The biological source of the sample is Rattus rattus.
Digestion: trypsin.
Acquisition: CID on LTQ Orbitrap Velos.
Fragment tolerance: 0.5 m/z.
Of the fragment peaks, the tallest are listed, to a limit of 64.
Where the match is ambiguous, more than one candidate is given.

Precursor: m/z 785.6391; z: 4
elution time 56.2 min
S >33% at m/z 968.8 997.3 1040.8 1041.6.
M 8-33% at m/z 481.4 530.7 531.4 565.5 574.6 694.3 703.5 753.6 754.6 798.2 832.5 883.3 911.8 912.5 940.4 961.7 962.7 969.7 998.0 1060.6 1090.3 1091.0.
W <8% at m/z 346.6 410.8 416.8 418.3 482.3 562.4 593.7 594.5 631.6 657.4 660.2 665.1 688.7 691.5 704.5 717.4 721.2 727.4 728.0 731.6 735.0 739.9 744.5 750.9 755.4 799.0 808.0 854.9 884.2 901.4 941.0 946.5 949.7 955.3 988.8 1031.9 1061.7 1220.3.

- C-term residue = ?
  Arginine (R).

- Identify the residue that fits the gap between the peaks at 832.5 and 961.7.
  The peaks are 129.2 apart, matching glutamate (E) with residue mass 129.0.

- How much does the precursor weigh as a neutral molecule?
  3138.527 Da, which is the difference m/z − 1.00728 multiplied by 4.

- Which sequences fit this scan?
  (+42.01)-VEK(+304.21)EEVSGGGGGISEEEAAQYDRQIR 99%

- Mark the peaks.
  b5++ (481.4), b7++ (574.6), b9++ (631.6), y20+++ (694.3), b3 (703.5), b3 isotope (704.5), y13++ (798.2), b4 (832.5), y15++ (883.3), y16++ (911.8), y17++ (940.4), b5 (961.7), b5 isotope (962.7), y18++ (968.8), y19++ (997.3), y20++ (1040.8), b6 (1060.6), b6 isotope (1061.7), y21++ (1090.3)